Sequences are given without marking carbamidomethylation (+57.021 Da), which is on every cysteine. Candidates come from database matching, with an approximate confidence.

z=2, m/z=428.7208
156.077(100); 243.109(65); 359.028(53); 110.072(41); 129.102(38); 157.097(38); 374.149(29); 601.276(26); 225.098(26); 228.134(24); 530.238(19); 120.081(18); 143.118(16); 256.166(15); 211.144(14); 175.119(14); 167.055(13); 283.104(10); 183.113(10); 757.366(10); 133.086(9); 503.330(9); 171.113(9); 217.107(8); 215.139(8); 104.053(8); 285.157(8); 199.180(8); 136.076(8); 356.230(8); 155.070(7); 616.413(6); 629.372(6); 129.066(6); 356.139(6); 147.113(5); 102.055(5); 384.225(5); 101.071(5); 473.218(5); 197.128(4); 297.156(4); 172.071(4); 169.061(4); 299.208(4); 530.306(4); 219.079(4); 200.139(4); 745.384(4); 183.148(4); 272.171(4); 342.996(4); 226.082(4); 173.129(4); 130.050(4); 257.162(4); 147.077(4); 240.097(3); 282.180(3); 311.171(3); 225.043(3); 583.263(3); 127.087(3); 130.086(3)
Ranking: {"VGVAGVMSH": "99%"}
Precursor mass error: -0.3 ppm; Termini: one end was not made by the enzyme; Residues the ladder does not order: none
Marked peaks: 101.07 (AG-CO internal); 104.05 (imm M); 110.07 (imm H); 129.07 (AG internal); 129.10 (a2); 143.12 (VA-CO internal); 156.08 (y1); 157.10 (b2); 171.11 (VA internal); 219.08 (MS internal); 225.10 (y2-H2O); 228.13 (GVA internal); 243.11 (y2); 256.17 (b3); 285.16 (GVAG internal); 356.14 (y3-H2O); 356.23 (a5); 374.15 (y3); 384.23 (b5); 473.22 (y4); 530.24 (y5); 583.26 (y6-H2O); 601.28 (y6); 757.37 (y8)

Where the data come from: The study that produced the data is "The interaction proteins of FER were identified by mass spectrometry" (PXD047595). The sample is from Arabidopsis thaliana. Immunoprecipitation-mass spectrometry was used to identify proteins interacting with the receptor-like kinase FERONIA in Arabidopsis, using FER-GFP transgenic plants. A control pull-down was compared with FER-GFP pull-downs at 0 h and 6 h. Proteolytic enzyme: trypsin. The fragmentation method was HCD, and the measurements were made on Q Exactive Plus.